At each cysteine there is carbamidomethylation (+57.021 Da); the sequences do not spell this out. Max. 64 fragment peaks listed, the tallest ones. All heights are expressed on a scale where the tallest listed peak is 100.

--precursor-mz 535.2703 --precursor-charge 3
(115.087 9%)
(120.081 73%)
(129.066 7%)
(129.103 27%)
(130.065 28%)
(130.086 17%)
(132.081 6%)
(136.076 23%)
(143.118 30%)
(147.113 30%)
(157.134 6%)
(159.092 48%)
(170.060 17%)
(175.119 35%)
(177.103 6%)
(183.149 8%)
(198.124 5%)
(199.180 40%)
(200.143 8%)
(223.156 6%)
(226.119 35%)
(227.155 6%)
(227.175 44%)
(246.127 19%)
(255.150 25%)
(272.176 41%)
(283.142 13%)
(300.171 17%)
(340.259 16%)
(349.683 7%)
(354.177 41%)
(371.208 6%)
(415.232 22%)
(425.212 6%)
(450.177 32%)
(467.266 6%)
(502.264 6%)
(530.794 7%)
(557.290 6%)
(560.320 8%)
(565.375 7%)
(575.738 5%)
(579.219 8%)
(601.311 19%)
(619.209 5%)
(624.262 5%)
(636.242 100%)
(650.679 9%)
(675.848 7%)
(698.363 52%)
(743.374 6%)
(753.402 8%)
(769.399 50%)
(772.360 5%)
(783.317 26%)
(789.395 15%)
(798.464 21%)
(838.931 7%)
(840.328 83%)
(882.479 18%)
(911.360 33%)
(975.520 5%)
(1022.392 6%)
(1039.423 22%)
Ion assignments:
175.119,y1
450.177,y3
579.219,y4
636.242,y5
783.317,y6
840.328,y7
911.360,y8
1039.423,y9
227.175,b2
340.259,b3
565.375,b5
619.209,y5-NH3
1022.392,y9-NH3
575.738,y10-NH3++
624.262,y11-NH3++
199.180,a2
129.066,AG internal
198.124,PQ-CO internal
226.119,PQ internal
354.177,PQQ internal
425.212,PQQA internal
120.081,F immonium
Match: LLLPQQAGFGECDR
Confidence: very high
Elemental formula: C69H110N20O22S | Backbone bonds with an ion: 10 of 13 | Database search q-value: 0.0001 | From protein: Endonuclease domain-containing 1 protein (Endod1, Q8C522) | Protein positions: 23-36 | Taxon: Mus musculus | Neutral mass: 1602.789 Da | Residues the ladder does not order: P4-Q5, C12-D13

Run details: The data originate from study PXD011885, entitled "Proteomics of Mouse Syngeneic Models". The sample is from Mus musculus. Recorded for this sample: strain: 4T1; tumor type: breast cancer; extract: membrane-enriched fraction. Proteolysis was carried out with trypsin. The spectra come from Q Exactive, and fragmentation was by HCD.